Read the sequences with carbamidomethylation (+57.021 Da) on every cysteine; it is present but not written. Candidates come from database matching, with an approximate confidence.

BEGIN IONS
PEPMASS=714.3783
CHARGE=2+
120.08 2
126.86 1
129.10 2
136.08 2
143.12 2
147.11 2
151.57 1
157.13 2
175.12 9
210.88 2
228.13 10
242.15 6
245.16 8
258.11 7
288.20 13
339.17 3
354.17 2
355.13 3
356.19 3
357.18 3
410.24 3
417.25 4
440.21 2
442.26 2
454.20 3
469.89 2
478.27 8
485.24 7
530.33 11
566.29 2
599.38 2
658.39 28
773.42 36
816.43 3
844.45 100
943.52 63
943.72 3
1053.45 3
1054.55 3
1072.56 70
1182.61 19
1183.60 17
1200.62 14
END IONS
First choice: GGLQEVADQLELR
How sure: 0.99
Formula: C60H102N18O22
Theoretical neutral mass: 1426.7416 Da
Precursor error: +0.3 ppm
Neutral mass: 1426.742 Da
Stretches of unproven order: G1-L3
Explained peaks:
y(1): 175.12
b(3): 228.13
int. LQ: 242.15
int. QE: 258.11
y(2): 288.20
b(4)-17: 339.17
b(4): 356.19
int. QEV: 357.18
y(3): 417.25
b(5): 485.24
y(4): 530.33
b(6)-18: 566.29
y(5): 658.39
y(6): 773.42
y(7): 844.45
y(8): 943.52
y(9)-18: 1054.55
y(9): 1072.56
y(10)-18: 1182.61
y(10)-17: 1183.60
y(10): 1200.62

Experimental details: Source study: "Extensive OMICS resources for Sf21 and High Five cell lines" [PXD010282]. The study covers Spodoptera frugiperda and Trichoplusia ni. Sample conditions: strain: High Five; material: cells; extract: tryptic peptides, high pH reversed-phase prefractionated; method: MaxQuant Andromeda peak list, HCD FTMS. Protease for the digest: trypsin. These are deconvoluted peaks, so an ion of higher charge, the precursor included, can appear at its 1+ m/z.